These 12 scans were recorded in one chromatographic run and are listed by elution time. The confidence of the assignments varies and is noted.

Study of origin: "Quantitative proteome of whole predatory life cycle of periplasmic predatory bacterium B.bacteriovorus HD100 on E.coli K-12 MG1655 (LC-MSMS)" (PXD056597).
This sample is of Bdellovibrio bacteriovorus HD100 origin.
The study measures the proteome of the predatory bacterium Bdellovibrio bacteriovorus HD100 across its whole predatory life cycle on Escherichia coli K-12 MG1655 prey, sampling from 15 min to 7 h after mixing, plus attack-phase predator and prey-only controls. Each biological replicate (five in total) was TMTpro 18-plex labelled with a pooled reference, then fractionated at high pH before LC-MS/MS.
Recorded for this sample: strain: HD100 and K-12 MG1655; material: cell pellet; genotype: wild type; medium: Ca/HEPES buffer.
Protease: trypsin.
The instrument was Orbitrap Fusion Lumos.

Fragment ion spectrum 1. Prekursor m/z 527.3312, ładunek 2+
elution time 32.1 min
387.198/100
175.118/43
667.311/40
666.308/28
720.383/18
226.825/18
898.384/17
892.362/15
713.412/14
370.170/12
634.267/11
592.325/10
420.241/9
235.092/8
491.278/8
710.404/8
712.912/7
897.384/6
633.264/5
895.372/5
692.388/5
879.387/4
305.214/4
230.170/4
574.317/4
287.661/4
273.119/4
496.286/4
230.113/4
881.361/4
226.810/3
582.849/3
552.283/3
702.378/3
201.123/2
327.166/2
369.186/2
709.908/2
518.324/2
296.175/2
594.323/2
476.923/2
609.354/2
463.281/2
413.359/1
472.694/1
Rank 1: no confident match
Neutral mass: 1052.648 Da

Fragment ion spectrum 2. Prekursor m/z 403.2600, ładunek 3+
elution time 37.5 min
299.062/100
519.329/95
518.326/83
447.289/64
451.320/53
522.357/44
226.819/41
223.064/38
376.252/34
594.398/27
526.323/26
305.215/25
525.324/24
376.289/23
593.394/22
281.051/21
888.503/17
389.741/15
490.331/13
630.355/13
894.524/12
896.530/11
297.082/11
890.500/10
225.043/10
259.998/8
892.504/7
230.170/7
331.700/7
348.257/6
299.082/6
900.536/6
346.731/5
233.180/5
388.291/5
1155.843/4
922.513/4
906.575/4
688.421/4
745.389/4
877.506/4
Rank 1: no peptide assigned
Neutral mass: 1206.758 Da

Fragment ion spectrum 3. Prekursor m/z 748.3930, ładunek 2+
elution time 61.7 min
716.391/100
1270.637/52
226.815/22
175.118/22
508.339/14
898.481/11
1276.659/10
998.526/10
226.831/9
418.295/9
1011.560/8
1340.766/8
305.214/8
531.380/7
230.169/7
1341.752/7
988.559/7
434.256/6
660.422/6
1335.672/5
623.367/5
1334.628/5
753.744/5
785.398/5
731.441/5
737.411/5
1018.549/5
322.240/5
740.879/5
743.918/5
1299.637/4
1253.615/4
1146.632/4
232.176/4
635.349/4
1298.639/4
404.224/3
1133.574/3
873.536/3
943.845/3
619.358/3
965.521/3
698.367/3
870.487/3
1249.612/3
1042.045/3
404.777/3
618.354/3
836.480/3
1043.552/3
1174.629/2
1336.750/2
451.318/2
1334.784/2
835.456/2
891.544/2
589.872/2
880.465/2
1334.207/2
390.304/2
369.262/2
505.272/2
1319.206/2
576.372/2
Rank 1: [+304.2071]-EYTSIIYM[+15.9949]R (90%)
Intensity explained: 39%
Bonds covered: 7 of 8
Neutral mass: 1494.771 Da
Annotation: 175.118 is y1, 305.214 is cleaved tag, 434.256 is b1, 698.367 is b3, 716.391 is parent-CH4SO++, 785.398 is b4, 870.487 is a5, 880.465 is b5-H2O, 898.481 is b5, 998.526 is y8-CH4SO, 1011.560 is b6, 1146.632 is a7, 1174.629 is b7

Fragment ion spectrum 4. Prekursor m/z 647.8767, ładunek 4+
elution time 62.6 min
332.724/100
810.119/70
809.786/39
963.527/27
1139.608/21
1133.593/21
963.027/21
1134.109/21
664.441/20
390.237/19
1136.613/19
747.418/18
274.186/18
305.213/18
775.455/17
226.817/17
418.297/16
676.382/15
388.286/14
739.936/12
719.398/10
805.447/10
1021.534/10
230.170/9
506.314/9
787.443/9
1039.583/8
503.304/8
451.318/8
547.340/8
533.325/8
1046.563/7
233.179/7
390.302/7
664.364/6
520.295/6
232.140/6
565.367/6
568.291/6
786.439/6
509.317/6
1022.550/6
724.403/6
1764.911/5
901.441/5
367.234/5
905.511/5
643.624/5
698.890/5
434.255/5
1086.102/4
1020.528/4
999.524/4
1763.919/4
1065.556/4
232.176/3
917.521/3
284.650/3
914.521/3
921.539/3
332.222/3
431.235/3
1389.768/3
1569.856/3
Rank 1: [+304.2071]-IEEALGEK[+304.2071]APYNGRK[+304.2071] picked at isotope +1 (90%)
Intensity explained: 33%
Bonds covered: 11 of 14
Neutral mass: 2587.478 Da (M+1 peak)
Annotation: 305.213 is cleaved tag, 332.724 is y3++, 390.302 is a1, 418.297 is b1, 451.318 is y1, 547.340 is b2, 664.441 is y3, 676.382 is b3, 739.936 is b8++, 747.418 is b4, 775.455 is b9++, 905.511 is b11++, 917.521 is b6, 1046.563 is b7
Another precursor seems to contribute: [+304.2071]-EVMADNK[+304.2071]YEFWHQQR (4+), giving 431.235 is y3, 533.325 is b2, 568.291 is y4, 664.364 is b3, 901.441 is y6

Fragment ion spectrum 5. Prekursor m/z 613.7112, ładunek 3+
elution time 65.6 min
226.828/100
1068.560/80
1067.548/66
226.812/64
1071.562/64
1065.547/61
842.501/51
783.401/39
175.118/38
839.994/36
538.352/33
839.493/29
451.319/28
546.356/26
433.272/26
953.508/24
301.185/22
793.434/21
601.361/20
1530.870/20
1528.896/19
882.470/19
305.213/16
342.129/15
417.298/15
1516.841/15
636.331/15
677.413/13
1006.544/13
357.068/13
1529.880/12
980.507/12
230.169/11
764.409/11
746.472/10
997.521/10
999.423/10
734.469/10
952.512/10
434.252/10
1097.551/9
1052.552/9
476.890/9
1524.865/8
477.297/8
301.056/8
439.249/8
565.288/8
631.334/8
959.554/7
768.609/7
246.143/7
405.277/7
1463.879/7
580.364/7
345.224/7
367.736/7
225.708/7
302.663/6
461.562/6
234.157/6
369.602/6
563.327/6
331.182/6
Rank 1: [+304.2071]-ATASELEILK[+304.2071]R (30%)
Neutral mass: 1838.112 Da
Annotation: 175.118 is y1, 305.213 is cleaved tag, 417.298 is y4++, 477.297 is b2, 538.352 is y6++, 764.409 is b5, 1006.544 is b7, 1463.879 is y10
Another precursor seems to contribute: [+304.2071]-EMAFVAVR (2+), giving 345.224 is y3, 636.331 is b3, 783.401 is b4, 793.434 is y7, 882.470 is b5, 953.508 is b6

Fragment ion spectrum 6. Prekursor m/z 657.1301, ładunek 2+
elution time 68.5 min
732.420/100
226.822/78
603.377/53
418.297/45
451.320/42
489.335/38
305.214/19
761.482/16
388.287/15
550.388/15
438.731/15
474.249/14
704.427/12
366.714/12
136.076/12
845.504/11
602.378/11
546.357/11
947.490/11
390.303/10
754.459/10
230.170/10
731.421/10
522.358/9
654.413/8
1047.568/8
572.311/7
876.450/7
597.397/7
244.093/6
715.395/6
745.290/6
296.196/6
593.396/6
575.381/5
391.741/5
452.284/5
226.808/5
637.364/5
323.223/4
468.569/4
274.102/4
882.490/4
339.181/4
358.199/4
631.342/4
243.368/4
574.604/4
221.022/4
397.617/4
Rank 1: none found
Neutral mass: 1312.246 Da

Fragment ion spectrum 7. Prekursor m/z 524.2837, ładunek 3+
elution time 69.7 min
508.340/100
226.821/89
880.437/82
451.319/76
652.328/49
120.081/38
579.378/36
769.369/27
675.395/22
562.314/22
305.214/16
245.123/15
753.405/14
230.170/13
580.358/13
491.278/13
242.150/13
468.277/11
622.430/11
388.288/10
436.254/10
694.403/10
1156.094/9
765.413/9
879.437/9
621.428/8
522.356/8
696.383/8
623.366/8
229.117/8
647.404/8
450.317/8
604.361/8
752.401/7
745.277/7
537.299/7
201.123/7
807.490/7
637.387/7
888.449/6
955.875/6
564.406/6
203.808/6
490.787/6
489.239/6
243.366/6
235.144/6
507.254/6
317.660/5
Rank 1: not identified
Neutral mass: 1569.829 Da

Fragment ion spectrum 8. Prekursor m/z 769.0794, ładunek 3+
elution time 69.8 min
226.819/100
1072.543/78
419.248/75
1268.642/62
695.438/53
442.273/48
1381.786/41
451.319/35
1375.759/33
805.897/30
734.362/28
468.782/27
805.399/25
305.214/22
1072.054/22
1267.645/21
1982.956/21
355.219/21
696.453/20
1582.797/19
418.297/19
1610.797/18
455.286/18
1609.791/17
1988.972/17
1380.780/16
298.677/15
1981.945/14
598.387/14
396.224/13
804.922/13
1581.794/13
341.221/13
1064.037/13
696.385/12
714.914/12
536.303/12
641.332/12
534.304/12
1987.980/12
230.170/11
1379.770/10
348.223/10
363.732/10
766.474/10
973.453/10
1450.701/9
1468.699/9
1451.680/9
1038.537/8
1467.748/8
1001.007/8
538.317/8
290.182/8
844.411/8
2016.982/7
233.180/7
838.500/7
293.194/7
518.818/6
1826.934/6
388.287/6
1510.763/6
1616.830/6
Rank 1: unassigned
Neutral mass: 2304.216 Da

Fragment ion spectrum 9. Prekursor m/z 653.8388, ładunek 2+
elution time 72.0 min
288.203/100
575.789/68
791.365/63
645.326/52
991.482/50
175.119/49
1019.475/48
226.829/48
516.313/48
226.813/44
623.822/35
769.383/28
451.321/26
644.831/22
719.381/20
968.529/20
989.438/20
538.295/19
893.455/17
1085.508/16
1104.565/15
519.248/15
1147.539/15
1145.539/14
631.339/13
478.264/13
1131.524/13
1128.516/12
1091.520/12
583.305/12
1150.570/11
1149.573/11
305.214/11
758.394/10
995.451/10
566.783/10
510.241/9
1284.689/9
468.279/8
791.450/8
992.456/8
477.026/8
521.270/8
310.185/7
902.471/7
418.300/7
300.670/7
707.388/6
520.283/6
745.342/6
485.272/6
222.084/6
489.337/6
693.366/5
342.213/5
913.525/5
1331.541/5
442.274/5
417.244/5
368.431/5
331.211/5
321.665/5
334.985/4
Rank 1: not identified
Neutral mass: 1305.663 Da

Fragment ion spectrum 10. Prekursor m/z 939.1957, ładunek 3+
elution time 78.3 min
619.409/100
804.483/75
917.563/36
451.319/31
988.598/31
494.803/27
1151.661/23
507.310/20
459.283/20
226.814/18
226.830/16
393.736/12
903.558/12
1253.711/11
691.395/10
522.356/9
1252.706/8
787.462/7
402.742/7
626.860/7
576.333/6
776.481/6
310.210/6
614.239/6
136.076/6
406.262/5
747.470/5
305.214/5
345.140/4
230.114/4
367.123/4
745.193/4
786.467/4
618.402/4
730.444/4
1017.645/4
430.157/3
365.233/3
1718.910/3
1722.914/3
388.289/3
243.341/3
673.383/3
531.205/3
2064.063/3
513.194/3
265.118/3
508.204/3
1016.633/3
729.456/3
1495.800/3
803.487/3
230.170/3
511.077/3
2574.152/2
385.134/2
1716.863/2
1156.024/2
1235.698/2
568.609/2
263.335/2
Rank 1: unidentified
Neutral mass: 2814.565 Da

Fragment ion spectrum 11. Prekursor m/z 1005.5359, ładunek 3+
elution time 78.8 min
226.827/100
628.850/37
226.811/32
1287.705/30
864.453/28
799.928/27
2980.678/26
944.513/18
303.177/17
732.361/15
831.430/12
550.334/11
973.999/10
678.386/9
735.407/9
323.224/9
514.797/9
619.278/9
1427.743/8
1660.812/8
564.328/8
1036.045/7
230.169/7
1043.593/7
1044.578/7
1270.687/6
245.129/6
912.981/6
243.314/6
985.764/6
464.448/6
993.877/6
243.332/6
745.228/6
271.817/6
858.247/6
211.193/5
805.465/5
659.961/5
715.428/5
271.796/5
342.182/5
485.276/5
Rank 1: unassigned
Neutral mass: 3013.586 Da

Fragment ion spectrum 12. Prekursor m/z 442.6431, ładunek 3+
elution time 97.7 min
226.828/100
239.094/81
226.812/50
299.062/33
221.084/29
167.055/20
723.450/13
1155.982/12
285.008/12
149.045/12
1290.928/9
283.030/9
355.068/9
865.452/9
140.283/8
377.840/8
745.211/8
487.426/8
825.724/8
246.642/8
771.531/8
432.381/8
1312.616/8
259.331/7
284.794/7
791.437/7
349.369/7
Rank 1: unknown
Neutral mass: 1324.907 Da